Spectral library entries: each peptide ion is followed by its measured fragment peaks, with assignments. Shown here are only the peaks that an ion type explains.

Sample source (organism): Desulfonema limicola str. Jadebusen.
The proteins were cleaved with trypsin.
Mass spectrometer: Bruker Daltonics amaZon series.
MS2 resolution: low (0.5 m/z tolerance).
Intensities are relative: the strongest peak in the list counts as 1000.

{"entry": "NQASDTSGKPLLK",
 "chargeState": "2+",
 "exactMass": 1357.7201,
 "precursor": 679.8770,
 "peak_list": [[314.2, 313, "b3"], [384.2, 131, "b4-NH3"], [470.5, 274, "y4"], [558.9, 232, "y11^2"], [598.5, 1000, "y5"], [655.8, 584, "y6"], [671.8, 958, "precursor-NH3^2"], [704.4, 538, "b7"], [742.6, 299, "y7"], [744.4, 455, "b8-NH3"], [889.4, 950, "b9"], [1116.8, 316, "y11"], [1117.6, 170, "y11 M+1"], [1212.9, 244, "b12"]]}
Reliability: secure, 99%

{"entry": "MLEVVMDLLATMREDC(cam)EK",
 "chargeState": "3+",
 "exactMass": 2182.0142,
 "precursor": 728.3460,
 "peak_list": [[217.0, 228, "a2"], [374.2, 447, "b3"], [473.3, 230, "b4"], [534.7, 385, "y8^2"], [570.7, 226, "y9^2"], [647.0, 92, "y16^3"], [683.3, 290, "y11^2"], [741.2, 108, "y12^2"], [806.5, 688, "y13^2"], [836.4, 312, "y6"], [837.2, 131, "y6 M+1"], [856.0, 1000, "y14^2"], [905.5, 916, "y15^2"], [931.3, 112, "b8"], [1026.5, 170, "y17^2 or b9-H2O"]]}
Reliability: secure, 99%

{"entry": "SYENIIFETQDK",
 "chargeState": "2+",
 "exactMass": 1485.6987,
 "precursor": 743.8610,
 "peak_list": [[390.2, 105, "y3"], [473.2, 117, "y4-H2O"], [491.4, 304, "y4"], [579.4, 47, "a5"], [589.3, 135, "b5-H2O"], [607.3, 531, "b5"], [620.3, 230, "y5"], [720.3, 203, "b6"], [735.2, 1000, "precursor-H2O^2"], [767.5, 599, "y6"], [867.6, 55, "b7"], [880.6, 788, "y7"], [975.6, 45, "y8-H2O"], [979.5, 110, "b8-NH3"], [993.6, 44, "y8"], [1097.7, 48, "b9"], [1208.7, 58, "b10-NH3"], [1225.8, 152, "b10"], [1236.8, 43, "y10"], [1340.8, 115, "b11"]]}
Reliability: secure, 99%

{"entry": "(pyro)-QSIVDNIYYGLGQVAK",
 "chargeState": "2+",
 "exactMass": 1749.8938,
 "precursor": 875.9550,
 "peak_list": [[445.3, 270, "y4"], [502.4, 622, "y5"], [654.4, 85, "y7-H2O"], [672.5, 340, "y7"], [753.6, 1000, "b7"], [835.5, 187, "y8"], [866.5, 615, "precursor-H2O^2"], [916.5, 645, "b8"], [998.7, 679, "y9"], [1061.5, 151, "b9-H2O"], [1079.7, 172, "b9"], [1136.7, 171, "b10"], [1249.9, 132, "b11"], [1306.8, 130, "b12"], [1440.2, 381, "y13"], [1534.0, 225, "b14"], [1604.8, 193, "b15"]]}
Reliability: secure, 98%

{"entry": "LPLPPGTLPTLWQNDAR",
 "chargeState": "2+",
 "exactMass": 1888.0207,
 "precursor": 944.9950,
 "peak_list": [[246.2, 87, "y2"], [421.4, 13, "b4"], [475.4, 12, "y4"], [658.5, 12, "b7-H2O"], [676.6, 20, "b7"], [771.7, 38, "b8-H2O"], [772.6, 16, "b8-H2O M+1"], [783.8, 1000, "y14^2"], [789.6, 173, "b8 or y6"], [936.2, 192, "precursor-H2O^2"], [1100.8, 262, "b11 or y9"], [1213.8, 41, "y10"], [1214.7, 13, "y10 M+1"], [1286.9, 13, "b12"], [1287.8, 10, "b12 M+1"], [1548.1, 38, "y14-H2O"], [1565.9, 35, "y14"], [1567.0, 30, "y14 M+1"], [1644.0, 41, "b15"], [1645.0, 41, "b15 M+1"], [1661.9, 25, "y15-NH3"], [1776.0, 47, "y16"]]}
Reliability: secure, 99%